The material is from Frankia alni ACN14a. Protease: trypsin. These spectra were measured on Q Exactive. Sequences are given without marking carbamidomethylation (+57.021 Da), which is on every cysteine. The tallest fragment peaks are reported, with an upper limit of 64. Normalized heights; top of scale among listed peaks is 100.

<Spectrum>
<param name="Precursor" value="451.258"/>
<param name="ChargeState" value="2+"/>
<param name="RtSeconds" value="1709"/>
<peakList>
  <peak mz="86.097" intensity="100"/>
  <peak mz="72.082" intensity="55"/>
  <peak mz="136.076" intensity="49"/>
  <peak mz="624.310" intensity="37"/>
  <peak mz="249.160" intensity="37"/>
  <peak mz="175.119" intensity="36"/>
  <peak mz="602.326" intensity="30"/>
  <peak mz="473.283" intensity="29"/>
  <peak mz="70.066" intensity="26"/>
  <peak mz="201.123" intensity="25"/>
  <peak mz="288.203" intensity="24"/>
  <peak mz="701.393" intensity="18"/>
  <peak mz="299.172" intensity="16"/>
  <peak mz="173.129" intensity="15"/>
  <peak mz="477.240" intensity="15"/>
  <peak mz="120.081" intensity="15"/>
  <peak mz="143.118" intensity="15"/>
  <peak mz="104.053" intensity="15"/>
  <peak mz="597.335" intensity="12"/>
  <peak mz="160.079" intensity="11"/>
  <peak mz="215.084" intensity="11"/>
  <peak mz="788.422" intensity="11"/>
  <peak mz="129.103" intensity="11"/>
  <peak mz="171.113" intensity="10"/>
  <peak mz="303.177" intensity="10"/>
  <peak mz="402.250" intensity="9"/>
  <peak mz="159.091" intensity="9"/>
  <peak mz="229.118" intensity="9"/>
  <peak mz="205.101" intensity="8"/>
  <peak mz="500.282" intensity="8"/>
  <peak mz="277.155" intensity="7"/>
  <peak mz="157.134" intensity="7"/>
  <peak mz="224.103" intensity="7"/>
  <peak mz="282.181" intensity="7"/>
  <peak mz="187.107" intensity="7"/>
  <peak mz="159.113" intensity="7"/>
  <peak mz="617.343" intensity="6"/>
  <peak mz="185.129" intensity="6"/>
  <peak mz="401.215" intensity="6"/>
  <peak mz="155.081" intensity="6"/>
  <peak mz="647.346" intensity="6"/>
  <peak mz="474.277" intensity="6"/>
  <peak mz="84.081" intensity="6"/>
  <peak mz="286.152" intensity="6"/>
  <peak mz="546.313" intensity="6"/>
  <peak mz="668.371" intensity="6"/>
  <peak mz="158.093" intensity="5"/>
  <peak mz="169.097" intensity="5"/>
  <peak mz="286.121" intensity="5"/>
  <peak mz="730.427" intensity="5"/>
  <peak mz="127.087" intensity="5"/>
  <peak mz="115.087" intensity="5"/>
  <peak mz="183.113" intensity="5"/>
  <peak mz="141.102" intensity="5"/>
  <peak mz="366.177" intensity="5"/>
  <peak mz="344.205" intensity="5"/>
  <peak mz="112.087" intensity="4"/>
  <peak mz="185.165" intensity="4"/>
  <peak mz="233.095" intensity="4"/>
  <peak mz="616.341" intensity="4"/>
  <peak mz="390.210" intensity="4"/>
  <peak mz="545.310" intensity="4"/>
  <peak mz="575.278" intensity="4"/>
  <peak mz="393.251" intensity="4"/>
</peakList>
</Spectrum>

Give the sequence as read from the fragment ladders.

The 2+ precursor at m/z 451.258 corresponds to a neutral mass of 900.501 Da.

From a start of water plus a proton (19.018), the y ions read from the C-terminal end:
y1 175.119: +156.101 = R
y? 303.177: +128.058 = a gap (could be Q, or A + G, in either order)
y? 402.250: +99.073 = V
y? 473.283: +71.033 = A
y? 602.326: +129.043 = E
y? 701.393: +99.067 = V
y? 788.422: +87.029 = S
From: last y ion; to: whole peptide (MH+); difference: 113.09 = L/I

Result: LSVEAV{128.058}R, incomplete where a mass is shown. Mass does not tell L from I, so L stands for either.

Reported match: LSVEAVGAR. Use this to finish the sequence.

GA weighs 128.059, for the gap of 128.058.
Its calculated mass is 900.503 Da, and the precursor gives 900.501.

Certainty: firm
Ion assignments: [(72.082, "immonium V"), (86.097, "immonium L/I"), (112.087, "immonium R-NH3"), (143.118, "int. AV-CO"), (158.093, "y1-NH3+"), (159.113, "int. SV-CO"), (169.097, "int. SV-H2O"), (171.113, "int. AV"), (173.129, "a2+"), (175.119, "y1+"), (183.113, "b2-H2O+"), (187.107, "int. SV"), (201.123, "b2+"), (229.118, "int. VE"), (282.181, "b3-H2O+"), (286.152, "y3-NH3+"), (299.172, "int. AVGA"), (303.177, "y3+"), (402.250, "y4+"), (473.283, "y5+"), (602.326, "y6+"), (701.393, "y7+"), (788.422, "y8+")]